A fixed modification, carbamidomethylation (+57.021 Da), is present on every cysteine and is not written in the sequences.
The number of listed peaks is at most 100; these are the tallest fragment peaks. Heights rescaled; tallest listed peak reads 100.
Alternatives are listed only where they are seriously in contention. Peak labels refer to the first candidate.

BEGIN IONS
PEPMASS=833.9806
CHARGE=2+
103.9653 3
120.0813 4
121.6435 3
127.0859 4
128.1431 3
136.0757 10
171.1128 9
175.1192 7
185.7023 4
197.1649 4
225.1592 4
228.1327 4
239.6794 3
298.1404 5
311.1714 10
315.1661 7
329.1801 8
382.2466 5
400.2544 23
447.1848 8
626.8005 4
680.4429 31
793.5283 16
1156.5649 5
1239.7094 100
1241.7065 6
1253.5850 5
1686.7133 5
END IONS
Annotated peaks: y(1)+ at 175.1192, y(6)+ at 680.4429, y(7)+ at 793.5283, y(11)+ at 1239.7094, b(2)+ at 171.1128, b(4)+ at 329.1801, b(4)-H2O+ at 311.1714, internal-PSFD at 447.1848, immonium F at 120.0813
Ranking:
  GLTGVPSFDIPVVPLR, probability 90%
Monoisotopic mass: 1665.9454 Da | Share of listed intensity explained: 64% | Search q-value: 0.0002 | Protein: Uncharacterized protein (36E18.50, Q586N7) | Location: 426-441 | Precursor neutral mass: 1665.947 Da

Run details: The biological material was derived from Trypanosoma brucei. Experimental condition: material: cells; time: bloodstream form. Proteolysis: trypsin. Instrument | Q Exactive. Fragments with a clear isotope pattern were recalculated as singly charged ions.